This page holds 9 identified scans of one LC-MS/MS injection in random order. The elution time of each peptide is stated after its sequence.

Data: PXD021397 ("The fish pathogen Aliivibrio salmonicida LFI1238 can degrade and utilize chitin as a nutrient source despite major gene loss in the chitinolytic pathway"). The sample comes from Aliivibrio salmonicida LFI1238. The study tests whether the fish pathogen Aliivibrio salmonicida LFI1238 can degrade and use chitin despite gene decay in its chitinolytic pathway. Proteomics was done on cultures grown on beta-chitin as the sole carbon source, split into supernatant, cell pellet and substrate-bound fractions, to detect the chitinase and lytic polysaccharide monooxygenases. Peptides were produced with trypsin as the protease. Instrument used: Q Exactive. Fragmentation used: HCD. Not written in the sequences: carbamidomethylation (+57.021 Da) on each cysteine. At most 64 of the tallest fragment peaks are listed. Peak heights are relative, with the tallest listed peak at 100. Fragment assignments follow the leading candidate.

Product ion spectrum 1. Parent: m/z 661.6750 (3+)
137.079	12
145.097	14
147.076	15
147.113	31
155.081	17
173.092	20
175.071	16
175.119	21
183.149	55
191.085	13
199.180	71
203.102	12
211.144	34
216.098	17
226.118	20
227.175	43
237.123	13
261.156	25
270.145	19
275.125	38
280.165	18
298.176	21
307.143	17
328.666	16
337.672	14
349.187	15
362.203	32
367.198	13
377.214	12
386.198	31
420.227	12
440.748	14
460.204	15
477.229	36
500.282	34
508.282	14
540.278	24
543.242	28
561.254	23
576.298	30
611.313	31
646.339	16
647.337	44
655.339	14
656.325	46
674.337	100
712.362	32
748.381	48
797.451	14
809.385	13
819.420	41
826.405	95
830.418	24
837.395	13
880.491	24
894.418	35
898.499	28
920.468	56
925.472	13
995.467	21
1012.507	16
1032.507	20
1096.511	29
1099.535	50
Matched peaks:
y1 175.12
y3 377.21
y4 540.28
y5 611.31
y6 712.36
y7 826.41
y8 925.47
y9 1012.51
y10 1099.54
y12++ 655.34
b2 275.13
b5 460.20
b6 561.25
b7 674.34
b7++ 337.67
b8++ 386.20
y7-NH3 809.39
y12-H2O++ 646.34
b6-H2O 543.24
b7-H2O 656.33
b7-H2O++ 328.67
PLS-H2O internal 280.17
PLS internal 298.18
Candidates:
#1 HHGGATIPLSSVNTAYTTR - high
Probably mixed in: IITTGGGGM[Oxidation]VLCK, charge 2, m/z 661.84; its peaks: y1 147.11, b2 227.18, y2 307.14, y3 420.23, y8 837.40, y9 894.42, y10 995.47, y11 1096.51
RT (min): 20.3

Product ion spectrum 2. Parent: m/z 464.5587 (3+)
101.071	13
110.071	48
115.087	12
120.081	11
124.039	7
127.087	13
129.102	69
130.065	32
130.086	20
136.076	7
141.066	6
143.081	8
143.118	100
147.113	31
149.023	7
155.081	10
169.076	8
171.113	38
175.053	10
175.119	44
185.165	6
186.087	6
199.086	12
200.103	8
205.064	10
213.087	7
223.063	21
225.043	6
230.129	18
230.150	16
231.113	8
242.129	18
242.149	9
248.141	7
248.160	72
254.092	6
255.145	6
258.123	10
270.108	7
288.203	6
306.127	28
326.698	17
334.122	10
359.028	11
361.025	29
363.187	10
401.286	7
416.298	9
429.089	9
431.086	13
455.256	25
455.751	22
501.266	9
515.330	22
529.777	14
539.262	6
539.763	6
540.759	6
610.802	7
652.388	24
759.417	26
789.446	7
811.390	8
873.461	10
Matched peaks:
y1 147.11
y2 248.16
y3 363.19
y7 789.45
y9++ 501.27
y10++ 529.78
b2 334.12
y1-H2O 129.10
y1-NH3 130.09
y2-H2O 230.15
a2 306.13
GPD internal 270.11
imm(Q) 101.07
Candidates:
#1 M[Oxidation]WGPDGQLKDTK - high
Probably mixed in: AVAAGM[Oxidation]NPMDLKR, charge 3, m/z 463.90; its peaks: b2 171.11, y1 175.12, b3 242.15, y3 416.30, y6 759.42, y7 873.46
RT (min): 16.8

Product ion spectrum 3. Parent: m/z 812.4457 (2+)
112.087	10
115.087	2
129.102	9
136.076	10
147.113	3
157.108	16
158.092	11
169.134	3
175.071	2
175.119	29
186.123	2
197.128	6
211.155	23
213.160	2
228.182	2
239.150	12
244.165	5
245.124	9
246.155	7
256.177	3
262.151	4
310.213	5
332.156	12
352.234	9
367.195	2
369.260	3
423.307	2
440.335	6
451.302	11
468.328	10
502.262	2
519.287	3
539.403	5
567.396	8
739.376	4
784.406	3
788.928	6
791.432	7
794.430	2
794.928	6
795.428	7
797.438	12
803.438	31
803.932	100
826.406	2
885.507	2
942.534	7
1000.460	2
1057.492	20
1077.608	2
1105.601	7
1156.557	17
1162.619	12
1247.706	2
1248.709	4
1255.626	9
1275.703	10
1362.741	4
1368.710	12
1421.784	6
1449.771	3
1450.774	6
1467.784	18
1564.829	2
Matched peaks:
y1 175.12
y2 262.15
y5 519.29
y7 739.38
y8 826.41
y10 1000.46
y11 1057.49
y12 1156.56
y13 1255.63
y14 1368.71
y15 1467.78
b2 256.18
b3 369.26
b4 468.33
b5 567.40
b9 885.51
b10 942.53
b11 1105.60
b12 1162.62
b13 1275.70
b14 1362.74
b15 1449.77
y1-H2O 157.11
y1-NH3 158.09
y2-NH3 245.12
y3-NH3 332.16
y5-NH3 502.26
b2-NH3 239.15
b3-NH3 352.23
b4-NH3 451.30
a2 228.18
a4 440.34
a5 539.40
a11 1077.61
a13 1247.71
parent-H2O++ 803.44
parent-NH3++ 803.93
SS internal 175.07
VL internal 213.16
imm(R-NH3) 112.09
imm(Y) 136.08
Candidates:
#1 RVLVVGSSSGYGLSSR - high
RT (min): 22.2

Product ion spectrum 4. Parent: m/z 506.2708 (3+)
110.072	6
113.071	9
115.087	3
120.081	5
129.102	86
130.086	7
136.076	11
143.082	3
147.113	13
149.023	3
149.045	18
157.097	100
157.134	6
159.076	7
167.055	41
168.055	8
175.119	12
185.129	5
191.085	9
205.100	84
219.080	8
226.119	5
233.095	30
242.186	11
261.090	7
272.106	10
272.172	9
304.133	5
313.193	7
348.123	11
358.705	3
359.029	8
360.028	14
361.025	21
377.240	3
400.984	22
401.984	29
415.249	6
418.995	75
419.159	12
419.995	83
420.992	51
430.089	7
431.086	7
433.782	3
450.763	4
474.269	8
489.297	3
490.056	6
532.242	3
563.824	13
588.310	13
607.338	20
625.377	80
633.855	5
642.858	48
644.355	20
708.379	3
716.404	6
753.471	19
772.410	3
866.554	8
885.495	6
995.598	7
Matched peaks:
y1 175.12
y2 272.17
y5 625.38
y5++ 313.19
y6 753.47
y6++ 377.24
y7 866.55
y7++ 433.78
y8 995.60
y9++ 563.82
y10++ 607.34
y11++ 642.86
y12++ 708.38
b2 233.10
b3 304.13
y8-H2O++ 489.30
y11-H2O++ 633.86
a2 205.10
SME internal 348.12
ASME internal 419.16
Candidates:
#1 TMASMELKPQKPR - high
RT (min): 15.1

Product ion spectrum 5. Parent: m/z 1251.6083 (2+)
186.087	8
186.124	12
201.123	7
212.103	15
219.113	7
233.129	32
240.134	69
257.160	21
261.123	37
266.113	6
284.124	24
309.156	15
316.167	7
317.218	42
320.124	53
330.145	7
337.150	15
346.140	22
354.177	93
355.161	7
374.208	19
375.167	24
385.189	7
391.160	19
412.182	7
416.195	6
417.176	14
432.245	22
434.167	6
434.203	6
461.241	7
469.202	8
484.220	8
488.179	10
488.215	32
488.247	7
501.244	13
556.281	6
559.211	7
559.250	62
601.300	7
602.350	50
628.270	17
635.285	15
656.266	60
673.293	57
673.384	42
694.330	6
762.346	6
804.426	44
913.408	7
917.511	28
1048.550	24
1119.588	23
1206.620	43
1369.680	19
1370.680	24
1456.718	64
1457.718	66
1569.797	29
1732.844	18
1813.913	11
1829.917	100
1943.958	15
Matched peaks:
y3 317.22
y4 432.25
y6 602.35
y7 673.38
y8 804.43
y9 917.51
y10 1048.55
y11 1119.59
y12 1206.62
y13 1369.68
y14 1456.72
y15 1569.80
y17 1829.92
y18 1943.96
b3 320.12
b4 417.18
b5 488.22
b6 559.25
b7 673.29
b7-NH3 656.27
AN internal 186.09
LS internal 201.12
NP internal 212.10
PY-CO internal 233.13
PAA internal 240.13
PY internal 261.12
DPA internal 284.12
AML internal 316.17
PAAN internal 354.18
DPAA internal 355.16
PYL internal 374.21
NPY internal 375.17
PYLS internal 461.24
NPYL internal 488.25
y13 isotope 1370.68
y14 isotope 1457.72
Candidates:
#1 FGDPAANPYLSYSAMLMAGLDGIK - high
RT (min): 70.2

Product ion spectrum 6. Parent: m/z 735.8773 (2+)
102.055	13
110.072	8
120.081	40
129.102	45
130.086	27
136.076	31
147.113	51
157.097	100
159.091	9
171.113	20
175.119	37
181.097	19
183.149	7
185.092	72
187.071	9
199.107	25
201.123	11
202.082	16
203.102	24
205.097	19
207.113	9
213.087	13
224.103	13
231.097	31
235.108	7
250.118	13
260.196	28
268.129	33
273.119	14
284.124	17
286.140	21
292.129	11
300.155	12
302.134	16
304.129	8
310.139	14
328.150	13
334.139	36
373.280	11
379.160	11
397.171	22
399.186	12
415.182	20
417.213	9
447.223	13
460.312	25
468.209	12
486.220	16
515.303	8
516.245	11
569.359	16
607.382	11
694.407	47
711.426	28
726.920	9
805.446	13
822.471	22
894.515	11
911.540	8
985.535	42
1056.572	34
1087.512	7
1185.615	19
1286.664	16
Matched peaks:
y1 147.11
y2 260.20
y3 373.28
y4 460.31
y5 607.38
y6 694.41
y7 822.47
y8 985.54
y9 1056.57
y10 1185.62
y11 1286.66
b2 185.09
b3 286.14
b4 415.18
b5 486.22
y1-H2O 129.10
y1-NH3 130.09
y7-NH3 805.45
b3-H2O 268.13
b4-H2O 397.17
b5-H2O 468.21
a2 157.10
PT-CO internal 171.11
PT-H2O internal 181.10
PT internal 199.11
SL internal 201.12
TE-CO internal 203.10
AY-CO internal 207.11
TE-H2O internal 213.09
TE internal 231.10
AY internal 235.11
TEA-H2O internal 284.12
YQ internal 292.13
TEA internal 302.13
PTE-H2O internal 310.14
PTE internal 328.15
YQS internal 379.16
PTEA internal 399.19
imm(E) 102.06
imm(F) 120.08
imm(Y) 136.08
Candidates:
#1 SPTEAYQSFSLLK - high
RT (min): 38.0

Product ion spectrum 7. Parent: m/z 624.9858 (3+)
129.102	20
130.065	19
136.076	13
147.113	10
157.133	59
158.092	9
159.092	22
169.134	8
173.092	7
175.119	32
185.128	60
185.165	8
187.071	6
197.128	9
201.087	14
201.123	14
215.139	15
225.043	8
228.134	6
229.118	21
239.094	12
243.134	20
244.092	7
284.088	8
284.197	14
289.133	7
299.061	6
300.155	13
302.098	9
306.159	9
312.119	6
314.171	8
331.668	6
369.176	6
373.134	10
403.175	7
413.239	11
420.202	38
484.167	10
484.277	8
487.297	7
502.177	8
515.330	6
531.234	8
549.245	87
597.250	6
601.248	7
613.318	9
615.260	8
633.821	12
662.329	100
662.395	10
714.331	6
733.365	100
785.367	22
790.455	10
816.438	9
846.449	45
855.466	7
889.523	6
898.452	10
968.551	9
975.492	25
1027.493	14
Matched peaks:
y1 175.12
y2 306.16
y3 420.20
y4 549.25
y5 662.33
y5++ 331.67
y6 733.37
y7 846.45
y8 975.49
b2 185.13
b3 284.20
b4 413.24
b5 484.28
b6 613.32
b8 785.37
b9 898.45
b10 1027.49
y1-NH3 158.09
y2-NH3 289.13
y3-NH3 403.18
y4-H2O 531.23
a2 157.13
EA-CO internal 173.09
EG internal 187.07
EA internal 201.09
VE-CO internal 201.12
IE-CO internal 215.14
VE internal 229.12
IE internal 243.13
EN internal 244.09
EGD-H2O internal 284.09
VEA internal 300.16
EGD internal 302.10
ELA internal 314.17
AEGD internal 373.13
Candidates:
#1 ALVEAEGDIELAIENMR - high
RT (min): 54.4

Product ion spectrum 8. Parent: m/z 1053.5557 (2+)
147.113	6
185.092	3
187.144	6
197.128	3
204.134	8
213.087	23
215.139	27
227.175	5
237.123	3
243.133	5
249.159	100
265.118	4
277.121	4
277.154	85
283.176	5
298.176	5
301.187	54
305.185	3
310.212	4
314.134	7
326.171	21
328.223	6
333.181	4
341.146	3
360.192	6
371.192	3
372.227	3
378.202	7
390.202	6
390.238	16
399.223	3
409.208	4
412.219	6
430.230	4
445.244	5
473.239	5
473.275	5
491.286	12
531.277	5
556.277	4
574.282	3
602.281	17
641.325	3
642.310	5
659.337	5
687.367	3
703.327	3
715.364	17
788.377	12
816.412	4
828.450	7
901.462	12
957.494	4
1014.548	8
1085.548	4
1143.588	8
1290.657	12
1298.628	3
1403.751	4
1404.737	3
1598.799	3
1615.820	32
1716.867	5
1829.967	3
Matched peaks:
y1 147.11
y2 204.13
y3 301.19
y4 430.23
y5 531.28
y6 659.34
y7 788.38
y8 901.46
y9 1014.55
y10 1143.59
y11 1290.66
y12 1403.75
y14 1615.82
y15 1716.87
y16 1829.97
b2 277.15
b3 390.24
b4 491.29
y3-H2O 283.18
y4-H2O 412.22
y6-H2O 641.33
y6-NH3 642.31
y14-NH3 1598.80
b3-H2O 372.23
b4-H2O 473.28
a2 249.16
PD-CO internal 185.09
LT-CO internal 187.14
LT-H2O internal 197.13
PD internal 213.09
LT internal 215.14
IL internal 227.18
EI internal 243.13
FE internal 277.12
ILT-H2O internal 310.21
TPD internal 314.13
PDI internal 326.17
ILT internal 328.22
IEQ internal 371.19
IFE internal 390.20
PDIF internal 473.24
PDIFE internal 602.28
PDIFEI internal 715.36
Candidates:
#1 YILTPDIFEIIEQTEPGK - high
RT (min): 68.3

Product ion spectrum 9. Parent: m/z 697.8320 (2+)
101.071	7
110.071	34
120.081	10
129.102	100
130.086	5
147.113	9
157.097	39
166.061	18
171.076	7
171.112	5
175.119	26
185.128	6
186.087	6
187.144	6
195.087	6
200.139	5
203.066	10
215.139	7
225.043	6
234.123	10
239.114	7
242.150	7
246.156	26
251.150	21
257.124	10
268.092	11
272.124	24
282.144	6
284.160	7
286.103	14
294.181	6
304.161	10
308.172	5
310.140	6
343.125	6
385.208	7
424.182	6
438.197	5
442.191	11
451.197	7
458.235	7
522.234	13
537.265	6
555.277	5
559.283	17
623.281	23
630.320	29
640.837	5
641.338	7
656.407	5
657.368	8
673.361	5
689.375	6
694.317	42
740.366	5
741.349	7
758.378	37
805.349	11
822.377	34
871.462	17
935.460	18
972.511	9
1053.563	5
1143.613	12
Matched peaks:
y1 175.12
y2 304.16
y3 451.20
y4 522.23
y5 623.28
y6 694.32
y7 822.38
y8 935.46
b2 157.10
b3 272.12
y4-CH4SO 458.24
y5-CH4SO 559.28
y6-CH4SO 630.32
y7-CH4SO 758.38
y7-NH3 805.35
y8-CH4SO 871.46
y9-CH4SO 972.51
b5-H2O 442.19
b6-H2O 555.28
a2 129.10
TL-CO internal 187.14
DS internal 203.07
TL internal 215.14
LQ internal 242.15
imm(Q) 101.07
Candidates:
#1 GVDSTLQATAM[Oxidation]ER - high
RT (min): 19.3